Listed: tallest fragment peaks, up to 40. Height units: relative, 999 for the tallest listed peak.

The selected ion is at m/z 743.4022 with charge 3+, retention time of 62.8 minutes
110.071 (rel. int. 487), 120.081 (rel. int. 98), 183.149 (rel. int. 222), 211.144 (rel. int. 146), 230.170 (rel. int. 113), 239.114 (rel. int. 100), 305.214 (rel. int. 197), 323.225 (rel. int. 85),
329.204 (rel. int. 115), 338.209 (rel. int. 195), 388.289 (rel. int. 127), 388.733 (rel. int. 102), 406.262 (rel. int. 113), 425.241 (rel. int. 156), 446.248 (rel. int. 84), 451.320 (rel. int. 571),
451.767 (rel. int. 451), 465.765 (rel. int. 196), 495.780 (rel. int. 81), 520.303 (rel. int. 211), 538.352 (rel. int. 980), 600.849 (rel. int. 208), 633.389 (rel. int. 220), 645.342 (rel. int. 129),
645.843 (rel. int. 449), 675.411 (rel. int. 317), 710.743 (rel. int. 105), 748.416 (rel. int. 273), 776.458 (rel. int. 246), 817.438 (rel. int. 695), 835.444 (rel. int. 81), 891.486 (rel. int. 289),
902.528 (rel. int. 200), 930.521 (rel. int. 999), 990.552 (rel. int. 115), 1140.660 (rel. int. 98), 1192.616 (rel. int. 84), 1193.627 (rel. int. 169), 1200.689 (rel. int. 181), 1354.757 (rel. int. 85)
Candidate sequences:
1. [TMTpro]-TNLDS[Phospho]LPLVDTHSK[TMTpro], 0.99
Modified residues: a TMTpro tag on the N-terminus, phosphorylation on S5 and a TMTpro tag on K14; Formula: C82[13C]14H161N20[15N]4O33P; Calculated mass: 2227.1747 Da; Mass error: +4.5 ppm; Share of listed intensity explained: 78%; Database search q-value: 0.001; Protein: Vimentin (VIM, P08670); Protein positions: 426-439; Taxon: Homo sapiens; Neutral mass: 2227.185 Da; Cleavage: one end was not made by the enzyme
Peak annotations: 110.071 H immonium; 183.149 int LP-CO; 211.144 int LP; 239.114 int TH; 305.214 whole tag; 329.204 y3-H2O²⁺; 338.209 y3²⁺; 388.733 y4²⁺; 406.262 b1; 425.241 int PLVD; 446.248 y5²⁺; 451.320 y1; 495.780 y6²⁺; 520.303 b2; 538.352 y2; 600.849 y8²⁺; 633.389 b3; 675.411 y3; 710.743 prec-H3PO4³⁺; 748.416 b4; 776.458 y4; 817.438 b5-H3PO4; 891.486 y5; 930.521 b6-H3PO4; 990.552 y6; 1140.660 b8-H3PO4; 1200.689 y8; 1354.757 b10-H3PO4

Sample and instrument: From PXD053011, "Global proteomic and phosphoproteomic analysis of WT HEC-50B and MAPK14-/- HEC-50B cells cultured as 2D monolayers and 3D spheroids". Source species: Homo sapiens. Sample details: strain: HEC-50B; material: cells; time: 12 days culture; extract: phosphopeptides (Fe-NTA enrichment); mixed conditions: wild type and MAPK14 knockout, 2D monolayer and 3D spheroid; fraction: 4. Digest: trypsin. Instrument: Orbitrap Exploris 480, HCD.